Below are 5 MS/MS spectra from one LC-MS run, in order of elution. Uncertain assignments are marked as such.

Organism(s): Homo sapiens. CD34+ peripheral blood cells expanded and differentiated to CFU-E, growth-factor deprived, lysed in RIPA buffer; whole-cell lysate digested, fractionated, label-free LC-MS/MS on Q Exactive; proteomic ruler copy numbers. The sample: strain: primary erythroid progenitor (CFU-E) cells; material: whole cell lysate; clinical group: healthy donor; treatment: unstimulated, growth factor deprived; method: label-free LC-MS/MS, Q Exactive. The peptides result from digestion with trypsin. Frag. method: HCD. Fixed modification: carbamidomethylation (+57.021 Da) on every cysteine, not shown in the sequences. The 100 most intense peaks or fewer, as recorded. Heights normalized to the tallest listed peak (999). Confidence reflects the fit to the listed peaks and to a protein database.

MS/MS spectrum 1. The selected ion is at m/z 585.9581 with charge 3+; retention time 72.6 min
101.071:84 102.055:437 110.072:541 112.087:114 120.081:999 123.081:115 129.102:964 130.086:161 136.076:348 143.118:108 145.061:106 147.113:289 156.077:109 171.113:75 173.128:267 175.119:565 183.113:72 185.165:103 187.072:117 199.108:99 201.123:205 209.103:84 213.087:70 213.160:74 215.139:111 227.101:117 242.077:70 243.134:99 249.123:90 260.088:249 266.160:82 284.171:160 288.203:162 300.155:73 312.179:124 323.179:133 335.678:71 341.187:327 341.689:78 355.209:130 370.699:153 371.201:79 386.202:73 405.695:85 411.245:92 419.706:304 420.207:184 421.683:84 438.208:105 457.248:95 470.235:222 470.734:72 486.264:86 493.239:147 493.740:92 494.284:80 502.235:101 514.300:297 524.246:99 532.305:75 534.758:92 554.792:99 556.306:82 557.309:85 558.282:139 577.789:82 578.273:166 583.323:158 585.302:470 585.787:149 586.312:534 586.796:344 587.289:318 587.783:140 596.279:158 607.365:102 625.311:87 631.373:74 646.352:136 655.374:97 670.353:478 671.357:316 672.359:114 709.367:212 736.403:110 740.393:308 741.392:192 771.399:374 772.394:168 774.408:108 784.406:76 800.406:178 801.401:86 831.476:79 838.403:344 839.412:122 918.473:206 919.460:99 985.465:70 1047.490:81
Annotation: 120.081: immonium F; 129.102: y1-H2O; 110.072: immonium H; 670.353: y6; 102.055: immonium E; 771.399: y7; 838.403: b8; 671.357: y6 iso1; 419.706: b8 2+; 147.113: y1; 470.235: y4; 709.367: b7; 918.473: y8; 420.207: b8 2+ iso1; 578.273: b6-H2O; 130.086: y1-NH3; 284.171: y2; 583.323: y5; 596.279: b6; 493.239: b9 2+; 323.179: b3; 355.209: y3; 839.412: b8 iso1; 672.359: y6 iso2; 438.208: b4; 493.740: b9 2+ iso1; 534.758: b10-H2O 2+; 266.160: y2-H2O; 386.202: y7 2+; 300.155: internal LDA; 335.678: y6 2+; 985.465: b9
Top candidate: KGHN(+0.98)GTIEFTSLDAHK (99%)
Modified residues: deamidation on N4
From protein: Serine/threonine-protein kinase VRK2 (VRK2, Q86Y07)
Residues: 208-223
Protein's organism: Homo sapiens

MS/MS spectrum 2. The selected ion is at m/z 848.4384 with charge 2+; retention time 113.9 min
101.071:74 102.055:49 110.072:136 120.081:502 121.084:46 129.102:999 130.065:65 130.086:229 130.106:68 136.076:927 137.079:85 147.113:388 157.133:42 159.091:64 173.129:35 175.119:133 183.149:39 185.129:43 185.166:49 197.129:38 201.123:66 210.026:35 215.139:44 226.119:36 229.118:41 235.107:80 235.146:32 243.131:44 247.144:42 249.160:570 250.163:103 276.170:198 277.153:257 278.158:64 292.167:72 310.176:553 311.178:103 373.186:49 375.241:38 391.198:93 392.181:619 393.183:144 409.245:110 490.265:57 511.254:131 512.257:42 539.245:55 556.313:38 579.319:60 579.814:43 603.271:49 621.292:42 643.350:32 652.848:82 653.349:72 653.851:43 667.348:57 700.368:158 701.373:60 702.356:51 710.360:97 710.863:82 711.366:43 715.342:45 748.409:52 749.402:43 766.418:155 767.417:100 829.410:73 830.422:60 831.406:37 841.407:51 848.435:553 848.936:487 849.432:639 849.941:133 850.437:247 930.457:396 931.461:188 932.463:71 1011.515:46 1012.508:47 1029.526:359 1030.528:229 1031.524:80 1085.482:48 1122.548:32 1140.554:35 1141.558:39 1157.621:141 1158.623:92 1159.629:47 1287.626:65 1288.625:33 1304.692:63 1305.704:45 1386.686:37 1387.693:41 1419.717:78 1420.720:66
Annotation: 129.102: y1-H2O; 136.076: immonium Y; 849.432: precursor 2+ iso2; 392.181: b3; 249.160: a2; 310.176: y2; 848.435: precursor 2+; 120.081: immonium F; 848.936: precursor 2+ iso1; 930.457: y8; 147.113: y1; 1029.526: y9; 277.153: b2; 130.086: y1-NH3; 1030.528: y9 iso1; 276.170: internal FK; 931.461: y8 iso1; 700.368: y6; 766.418: b6; 393.183: b3 iso1; 1157.621: y10; 849.941: precursor 2+ iso3; 511.254: a4; 409.245: y3; 311.178: y2 iso1; 250.163: a2 iso1; 767.417: b6 iso1; 710.360: y12 2+; 391.198: internal DFK; 1158.623: y10 iso1; 137.079: immonium Y iso1; 710.863: y12 2+ iso1; 652.848: y11 2+; 1031.524: y9 iso2; 235.107: internal SF; 1419.717: y12; 829.410: y7; 292.167: y2-H2O; 653.349: y11 2+ iso1; 932.463: y8 iso2; 130.106: y1-H2O iso1; 201.123: internal VT; 1420.720: y12 iso1; 1287.626: b11; 278.158: b2 iso1; 1304.692: y11; 701.373: y6 iso1; 579.319: y10 2+; 667.348: b5; 490.265: internal DFKV; 539.245: b4; 748.409: b6-H2O; 102.055: immonium E; 1012.508: y9-NH3; 1159.629: y10 iso2; 1011.515: y9-H2O; 121.084: immonium F iso1; 1305.704: y11 iso1; 711.366: y12 2+ iso2; 653.851: y11 2+ iso2; 512.257: a4 iso1; 247.144: internal FV; 1387.693: b12 iso1; 229.118: internal LD; 1141.558: b10 iso1; 556.313: y4; 375.241: internal FKV; 1386.686: b12; 1140.554: b10; 173.129: internal VT-CO; 1288.625: b11 iso1; 1122.548: b10-H2O; 643.350: y5
Top candidate: YLDFKVTEGSFVYK (99%)
Modified residues: none
From protein: Rab GDP dissociation inhibitor beta (GDI2, P50395)
Residues: 99-112
Protein's organism: Homo sapiens

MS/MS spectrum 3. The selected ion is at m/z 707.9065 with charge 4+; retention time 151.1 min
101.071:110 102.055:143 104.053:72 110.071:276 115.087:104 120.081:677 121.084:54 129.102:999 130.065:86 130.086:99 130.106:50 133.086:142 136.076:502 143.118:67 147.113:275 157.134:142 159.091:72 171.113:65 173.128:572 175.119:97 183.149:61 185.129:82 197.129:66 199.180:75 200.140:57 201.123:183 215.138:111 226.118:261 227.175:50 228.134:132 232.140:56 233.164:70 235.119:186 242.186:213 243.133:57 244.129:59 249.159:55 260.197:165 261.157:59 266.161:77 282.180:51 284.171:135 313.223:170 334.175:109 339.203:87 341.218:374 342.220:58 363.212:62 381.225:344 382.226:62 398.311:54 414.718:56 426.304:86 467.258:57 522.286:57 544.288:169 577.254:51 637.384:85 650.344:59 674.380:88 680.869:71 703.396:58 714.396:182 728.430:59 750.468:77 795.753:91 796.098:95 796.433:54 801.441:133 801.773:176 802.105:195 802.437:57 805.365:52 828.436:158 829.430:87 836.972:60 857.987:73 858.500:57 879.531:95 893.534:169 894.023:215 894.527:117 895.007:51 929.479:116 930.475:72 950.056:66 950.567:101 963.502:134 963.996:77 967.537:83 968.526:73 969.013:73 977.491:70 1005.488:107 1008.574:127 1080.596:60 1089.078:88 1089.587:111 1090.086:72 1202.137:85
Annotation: 129.102: y1-H2O; 120.081: immonium F; 136.076: immonium Y; 381.225: y3; 110.071: immonium H; 147.113: y1; 894.023: b16 2+; 242.186: b2; 714.396: y6; 313.223: b3; 544.288: y4; 893.534: b8; 828.436: y7; 284.171: y2; 894.527: b16 2+ iso1; 929.479: y8; 1089.587: y19 2+ iso1; 101.071: immonium Q; 334.175: internal GYL; 950.567: b9; 130.086: y1-NH3; 1089.078: y19 2+; 426.304: b4; 1202.137: y21 2+; 266.161: y2-H2O; 968.526: y17 2+; 1090.086: y19 2+ iso2; 930.475: y8 iso1; 382.226: y3 iso1; 363.212: y3-H2O; 1080.596: y19-NH3 2+; 703.396: precursor-H2O 4+; 858.500: b15 2+; 414.718: y7 2+; 398.311: a4; 121.084: immonium F iso1; 282.180: internal AIP; 130.106: y1-H2O iso1
Top candidate: IKAIPQ(+0.98)LQGYLRSVFALTNGIYPHK (50%); or IKAIPQLQ(+0.98)GYLRSVFALTNGIYPHK (35%)
From protein: Large ribosomal subunit protein eL6 (RPL6, Q02878)
Residues: 261-285
Protein's organism: Homo sapiens

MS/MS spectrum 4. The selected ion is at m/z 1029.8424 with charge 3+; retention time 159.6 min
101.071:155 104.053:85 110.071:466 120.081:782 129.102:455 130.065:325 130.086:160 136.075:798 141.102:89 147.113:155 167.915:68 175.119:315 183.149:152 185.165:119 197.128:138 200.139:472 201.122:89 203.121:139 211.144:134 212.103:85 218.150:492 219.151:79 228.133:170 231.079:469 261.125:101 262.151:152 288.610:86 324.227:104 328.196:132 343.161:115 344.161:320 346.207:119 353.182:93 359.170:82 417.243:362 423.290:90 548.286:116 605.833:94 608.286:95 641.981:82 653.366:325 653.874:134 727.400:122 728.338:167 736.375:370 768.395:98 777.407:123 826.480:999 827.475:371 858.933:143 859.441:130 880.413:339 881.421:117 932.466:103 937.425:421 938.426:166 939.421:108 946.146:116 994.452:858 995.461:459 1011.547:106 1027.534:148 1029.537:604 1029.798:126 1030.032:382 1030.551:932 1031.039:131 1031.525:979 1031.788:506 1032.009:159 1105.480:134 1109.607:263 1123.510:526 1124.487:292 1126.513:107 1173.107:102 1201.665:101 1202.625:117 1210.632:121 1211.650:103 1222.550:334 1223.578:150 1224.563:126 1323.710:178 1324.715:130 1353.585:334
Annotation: 826.480: b9; 994.452: y11; 136.075: immonium Y; 120.081: immonium F; 1123.510: y12; 218.150: y2; 200.139: y2-H2O; 995.461: y11 iso1; 129.102: y1-H2O; 937.425: y10; 736.375: y7; 417.243: y4; 880.413: y9; 1222.550: y13; 1109.607: b11; 938.426: y10 iso1; 130.086: y1-NH3; 147.113: y1; 101.071: immonium Q; 183.149: internal PL-CO; 197.128: b2; 1105.480: y12-H2O; 211.144: internal PL; 328.196: y3-H2O; 346.207: y3; 881.421: y9 iso1; 548.286: y5; 343.161: internal VEGG; 939.421: y10 iso2; 324.227: internal PLI; 423.290: b4; 201.122: y2-NH3; 104.053: immonium M; 219.151: y2 iso1
Top candidate: VPLIGFAGAPWTLMTYM(+15.99)VEGGGSSTMAQAK (60%); or VPLIGFAGAPWTLM(+15.99)TYMVEGGGSSTMAQAK (40%)
From protein: Uroporphyrinogen decarboxylase (UROD, P06132)
Residues: 149-178
Protein's organism: Homo sapiens

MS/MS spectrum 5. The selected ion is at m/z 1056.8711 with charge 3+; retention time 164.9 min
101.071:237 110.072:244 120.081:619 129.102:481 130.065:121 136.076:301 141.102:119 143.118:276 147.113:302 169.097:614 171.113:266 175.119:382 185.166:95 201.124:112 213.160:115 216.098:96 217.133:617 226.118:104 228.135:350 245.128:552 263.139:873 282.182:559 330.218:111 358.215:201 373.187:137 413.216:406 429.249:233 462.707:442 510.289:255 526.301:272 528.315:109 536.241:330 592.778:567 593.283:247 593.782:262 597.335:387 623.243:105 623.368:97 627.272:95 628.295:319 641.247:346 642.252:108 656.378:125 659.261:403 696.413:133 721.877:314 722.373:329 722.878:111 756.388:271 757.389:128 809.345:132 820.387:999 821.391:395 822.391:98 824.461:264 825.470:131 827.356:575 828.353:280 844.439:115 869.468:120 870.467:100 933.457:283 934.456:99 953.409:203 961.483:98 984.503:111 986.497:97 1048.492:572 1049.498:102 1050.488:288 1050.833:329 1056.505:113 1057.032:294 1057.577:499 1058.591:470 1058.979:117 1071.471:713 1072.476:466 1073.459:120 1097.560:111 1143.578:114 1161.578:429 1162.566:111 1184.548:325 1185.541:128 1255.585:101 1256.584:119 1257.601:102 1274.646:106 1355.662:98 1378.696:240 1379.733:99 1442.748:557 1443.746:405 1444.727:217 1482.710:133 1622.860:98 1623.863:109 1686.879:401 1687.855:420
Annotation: 820.387: y8; 1071.471: b12; 120.081: immonium F; 827.356: b10; 1048.492: y10; 282.182: internal PAL; 1442.748: y14; 129.102: y1-H2O; 1072.476: b12 iso1; 1161.578: y11; 413.216: internal PAPF; 1443.746: y14 iso1; 659.261: b8; 1686.879: y16; 821.391: y8 iso1; 597.335: internal PAPFIA; 641.247: b8-H2O; 722.373: y14 2+ iso1; 1184.548: b13; 721.877: y14 2+; 147.113: y1; 933.457: y9; 828.353: b10 iso1; 526.301: internal PAPFI; 756.388: y8-CH4SO; 510.289: internal PALLD; 101.071: immonium Q; 429.249: internal APFI; 373.187: internal QPF; 1482.710: b16; 809.345: b10-H2O; 757.389: y8-CH4SO iso1; 1185.541: b13 iso1; 656.378: internal PFIAVQ; 869.468: y9-CH4SO; 1256.584: b14 iso1; 1143.578: y11-H2O; 984.503: y19-NH3 2+; 722.878: y14 2+ iso2; 528.315: internal PFIAV; 642.252: b8-H2O iso1; 1274.646: y12; 226.118: internal GAP; 1049.498: y10 iso1; 1255.585: b14; 870.467: y9-CH4SO iso1; 934.456: y9 iso1; 822.391: y8 iso2; 216.098: b3
Top candidate: TGGAEDGAPAPFIAVQPFPALLDLPM(+15.99)GSDAVK (99%)
Modified residues: oxidation on M26
From protein: RCC1 domain-containing protein 1 (RCCD1, A6NED2)
Residues: 273-304
Protein's organism: Homo sapiens